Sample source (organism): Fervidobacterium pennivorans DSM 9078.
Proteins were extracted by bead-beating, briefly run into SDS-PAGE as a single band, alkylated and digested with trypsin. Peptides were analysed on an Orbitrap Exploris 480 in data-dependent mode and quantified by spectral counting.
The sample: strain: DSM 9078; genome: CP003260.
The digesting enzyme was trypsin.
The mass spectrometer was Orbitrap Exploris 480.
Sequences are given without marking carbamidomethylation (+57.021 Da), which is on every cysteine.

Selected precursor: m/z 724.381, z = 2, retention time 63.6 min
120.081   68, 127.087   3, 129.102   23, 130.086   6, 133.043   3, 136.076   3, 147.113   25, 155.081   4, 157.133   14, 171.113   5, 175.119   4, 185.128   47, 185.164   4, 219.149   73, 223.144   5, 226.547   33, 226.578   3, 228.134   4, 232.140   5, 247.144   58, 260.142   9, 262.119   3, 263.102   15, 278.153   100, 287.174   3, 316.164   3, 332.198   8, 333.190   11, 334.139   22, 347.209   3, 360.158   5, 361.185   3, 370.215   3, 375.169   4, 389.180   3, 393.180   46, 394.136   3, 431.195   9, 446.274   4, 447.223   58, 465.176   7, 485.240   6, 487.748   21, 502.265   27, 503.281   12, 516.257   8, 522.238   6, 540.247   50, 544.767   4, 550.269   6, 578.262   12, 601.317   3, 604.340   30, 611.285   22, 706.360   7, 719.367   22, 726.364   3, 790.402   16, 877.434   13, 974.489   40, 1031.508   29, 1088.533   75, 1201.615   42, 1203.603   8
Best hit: FVLGGPSADTGLTGR
Confidence in the match: almost certain, 99%
Mods: none | Molecular formula: C63H102N18O21 | Theoretical neutral mass: 1446.7467 Da | Share of listed intensity explained: 46% | Stretches of unproven order: F1-V2, T10-G11
Peak assignments:
175.119 y1
232.140 y2
333.190 y3
446.274 y4
604.340 y6
719.367 y7
790.402 y8
877.434 y9
974.489 y10
487.748 y10(2+)
1031.508 y11
516.257 y11(2+)
1088.533 y12
544.767 y12(2+)
1201.615 y13
601.317 y13(2+)
247.144 b2
316.164 y3-NH3
219.149 a2
127.087 internal GP-CO
155.081 internal GP
171.113 internal LG
228.134 internal LGG
120.081 F immonium